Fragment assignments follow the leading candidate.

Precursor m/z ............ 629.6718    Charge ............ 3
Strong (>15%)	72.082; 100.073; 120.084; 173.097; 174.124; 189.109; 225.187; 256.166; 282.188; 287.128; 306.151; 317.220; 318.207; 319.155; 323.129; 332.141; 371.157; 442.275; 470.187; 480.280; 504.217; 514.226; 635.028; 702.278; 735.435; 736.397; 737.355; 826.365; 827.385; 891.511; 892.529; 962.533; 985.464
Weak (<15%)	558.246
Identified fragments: {"y3 +GLK": 317.220, "y4 +Y": 480.280, "y7 +AAL": 735.435, "y9 +GV": 891.511, "y10 +A": 962.533, "b2 +TA": 173.097, "b3 +N": 287.128, "b8": 826.365, "b5-NH3": 504.217, "int(AAL)": 256.166, "imm V": 72.082, "y9 isotope": 892.529}
Matches:
1. TANYAASFVAGVAALYGLK (0.90)
Theoretical neutral mass: 1885.9938 Da
Mass error: -0.1 ppm
Bonds covered: 8 of 18
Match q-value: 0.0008
Source protein: Cytochrome b-c1 complex subunit Rieske, mitochondrial (725527, A0A7M7IJU8)
Residues: 65-83
Observed mass: 1885.994 Da

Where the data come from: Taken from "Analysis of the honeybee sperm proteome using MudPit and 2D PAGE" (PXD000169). The biological source of the sample is Apis mellifera. Experimental condition: material: sperm; time: adult male, 2-3 weeks after emergence; method: MudPIT, strong cation exchange then C18, Agilent QTOF. enzyme=trypsin.